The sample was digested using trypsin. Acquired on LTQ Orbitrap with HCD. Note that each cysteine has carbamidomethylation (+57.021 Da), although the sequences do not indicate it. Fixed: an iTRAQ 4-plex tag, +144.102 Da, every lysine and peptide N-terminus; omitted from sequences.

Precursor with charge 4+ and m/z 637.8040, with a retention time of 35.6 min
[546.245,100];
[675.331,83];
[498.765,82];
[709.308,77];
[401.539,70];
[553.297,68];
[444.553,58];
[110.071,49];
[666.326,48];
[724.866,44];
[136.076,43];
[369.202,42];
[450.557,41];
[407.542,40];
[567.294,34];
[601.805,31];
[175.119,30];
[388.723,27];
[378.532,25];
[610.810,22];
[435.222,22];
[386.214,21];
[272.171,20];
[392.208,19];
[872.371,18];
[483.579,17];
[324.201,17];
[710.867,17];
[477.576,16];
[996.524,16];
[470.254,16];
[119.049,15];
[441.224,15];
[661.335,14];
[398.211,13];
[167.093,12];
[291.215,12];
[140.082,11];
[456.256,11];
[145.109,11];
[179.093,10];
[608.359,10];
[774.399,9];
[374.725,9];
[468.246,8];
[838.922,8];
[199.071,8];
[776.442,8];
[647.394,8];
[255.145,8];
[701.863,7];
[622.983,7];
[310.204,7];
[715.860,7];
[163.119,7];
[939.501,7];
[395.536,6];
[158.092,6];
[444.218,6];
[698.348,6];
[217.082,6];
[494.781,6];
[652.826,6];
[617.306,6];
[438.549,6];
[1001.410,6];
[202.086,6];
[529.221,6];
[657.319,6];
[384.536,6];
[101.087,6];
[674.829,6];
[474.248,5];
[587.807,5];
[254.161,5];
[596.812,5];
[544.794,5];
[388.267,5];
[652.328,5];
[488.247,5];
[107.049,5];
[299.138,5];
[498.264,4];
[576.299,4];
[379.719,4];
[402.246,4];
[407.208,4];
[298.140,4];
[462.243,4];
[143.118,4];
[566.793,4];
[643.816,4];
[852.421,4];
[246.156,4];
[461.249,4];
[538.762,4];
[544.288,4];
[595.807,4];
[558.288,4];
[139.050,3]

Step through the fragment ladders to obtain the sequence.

Since the precursor at m/z 637.8040 has charge 4+, its neutral mass is 2547.187 Da.

From the C-terminus, the y series, with water plus one proton (19.018) as its origin:
y1 175.119: +156.101 = R
y2 272.171: +97.052 = P
y3 386.214: +114.043 = N
y4 546.245: +160.031 = C(+57.02)
y5 709.308: +163.063 = Y
y6 872.371: +163.063 = Y
y7 1001.410: +129.039 = E
How far from the last y ion to MH+? 1546.78 = residues left unassigned

The b ladder begins at 1.007 (a proton) and is read from the N-terminus:
b1 246.156: +245.149 = T with the terminal +144.10
b3 647.394: +401.238 = a gap that fits E + K(+144.10) (order open)
b4 776.442: +129.048 = E
b5 939.501: +163.059 = Y
b6 996.524: +57.023 = G

Joining the ladders at b 996.524 and y 1001.410: 551.27 = residues left unassigned

From these steps alone: T<401.238>EYG<551.27>EYYCNPR.

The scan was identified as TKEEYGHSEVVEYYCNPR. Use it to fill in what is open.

The gap of 401.238 is K(+144.10)E, calculated 401.240.
The gap of 551.27 is HSEVV, calculated 551.270.
Its calculated mass is 2547.194 Da, and the precursor gives 2547.187.

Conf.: very strong
Fragment annotation: {"175.119": "y1", "272.171": "y2", "386.214": "y3", "546.245": "y4", "709.308": "y5", "872.371": "y6", "1001.410": "y7", "246.156": "b1", "647.394": "b3", "324.201": "b3²⁺", "776.442": "b4", "388.723": "b4²⁺", "939.501": "b5", "470.254": "b5²⁺", "996.524": "b6", "498.765": "b6²⁺", "567.294": "b7²⁺", "378.532": "b7³⁺", "610.810": "b8²⁺", "407.542": "b8³⁺", "675.331": "b9²⁺", "450.557": "b9³⁺", "724.866": "b10²⁺", "483.579": "b10³⁺", "774.399": "b11²⁺", "838.922": "b12²⁺", "158.092": "y1-NH3", "254.161": "y2-H2O", "255.145": "y2-NH3", "529.221": "y4-NH3", "379.719": "b4-H2O²⁺", "461.249": "b5-H2O²⁺", "558.288": "b7-H2O²⁺", "601.805": "b8-H2O²⁺", "666.326": "b9-H2O²⁺", "715.860": "b10-H2O²⁺", "199.071": "int. SE-H2O", "217.082": "int. SE", "402.246": "int. KE", "110.071": "imm(H)", "136.076": "imm(Y)", "145.109": "tag ion"}